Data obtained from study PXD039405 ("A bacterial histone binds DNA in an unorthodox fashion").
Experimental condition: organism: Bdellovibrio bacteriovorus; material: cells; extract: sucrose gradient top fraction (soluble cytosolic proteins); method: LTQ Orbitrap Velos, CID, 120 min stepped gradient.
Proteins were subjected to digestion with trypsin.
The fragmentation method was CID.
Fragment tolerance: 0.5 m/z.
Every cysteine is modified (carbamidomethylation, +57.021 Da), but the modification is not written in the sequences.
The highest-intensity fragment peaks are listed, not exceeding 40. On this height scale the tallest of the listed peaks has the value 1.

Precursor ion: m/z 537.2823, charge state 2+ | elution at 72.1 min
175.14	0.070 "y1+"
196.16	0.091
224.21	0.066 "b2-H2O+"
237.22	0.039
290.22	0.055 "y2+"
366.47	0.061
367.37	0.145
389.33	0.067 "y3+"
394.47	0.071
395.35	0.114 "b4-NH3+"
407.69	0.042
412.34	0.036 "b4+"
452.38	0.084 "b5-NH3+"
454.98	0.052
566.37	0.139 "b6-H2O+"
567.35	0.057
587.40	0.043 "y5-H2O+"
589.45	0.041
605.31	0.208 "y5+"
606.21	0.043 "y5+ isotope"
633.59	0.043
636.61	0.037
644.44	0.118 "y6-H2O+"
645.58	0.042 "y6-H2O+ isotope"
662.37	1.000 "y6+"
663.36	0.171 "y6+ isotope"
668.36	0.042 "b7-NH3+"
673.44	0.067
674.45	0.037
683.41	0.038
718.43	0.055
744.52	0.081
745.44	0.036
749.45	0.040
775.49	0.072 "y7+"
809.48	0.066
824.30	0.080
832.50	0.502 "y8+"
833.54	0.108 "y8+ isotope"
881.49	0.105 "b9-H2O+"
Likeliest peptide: QLGLGDTVDR, probability 0.99
Formula: C44H76N14O17 | Calculated mass: 1072.5513 Da | Mass error: -1.2 ppm | Bonds covered: 7 of 9 | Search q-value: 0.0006 | Protein match: UVB-resistance protein (B9G79_06835, A0A1Z3N779) | Location: 962-971 | Protein's organism: Bdellovibrio bacteriovorus | Measured neutral mass: 1072.550 Da | Residues the ladder does not order: Q1-L2, D6-T7